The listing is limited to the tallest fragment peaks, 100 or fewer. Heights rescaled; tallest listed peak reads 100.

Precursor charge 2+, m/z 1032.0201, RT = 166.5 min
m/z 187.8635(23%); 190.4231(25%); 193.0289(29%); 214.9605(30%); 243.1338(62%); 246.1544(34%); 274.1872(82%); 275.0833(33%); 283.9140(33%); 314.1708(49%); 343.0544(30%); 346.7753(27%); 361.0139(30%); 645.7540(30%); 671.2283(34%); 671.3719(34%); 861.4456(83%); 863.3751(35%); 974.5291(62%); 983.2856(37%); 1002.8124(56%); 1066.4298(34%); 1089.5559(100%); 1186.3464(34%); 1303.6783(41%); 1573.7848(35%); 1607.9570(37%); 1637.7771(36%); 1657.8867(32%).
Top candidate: LEALGM[+15.9949]ETIDIPAFEELR, probable, 90%
Calculated mass: 2062.0293 Da | Share of listed intensity explained: 33% | Bonds covered: 6 of 17 | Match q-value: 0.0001 | From protein: 4-hydroxy-3-methylbut-2-enyl diphosphate reductase (ispH, Q8KFN9) | Position in protein: 49-66 | Species: Chlorobaculum tepidum | Precursor neutral mass: 2062.026 Da | Stretches of unproven order: L1-E2, L4-E7, T8-I9, P12-R18
Explained peaks: 1089.5559 [y9]; 861.4456 [y7]; 243.1338 [b2]; 974.5291 [y8]; 314.1708 [b3]; 1303.6783 [y11]

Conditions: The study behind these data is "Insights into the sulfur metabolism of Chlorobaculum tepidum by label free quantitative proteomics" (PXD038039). The sample under study is from Chlorobaculum tepidum TLS. Experimental condition: material: whole cell lysate; time: 20 hours post incubation. Proteolysis: trypsin. How were the ions fragmented? By HCD.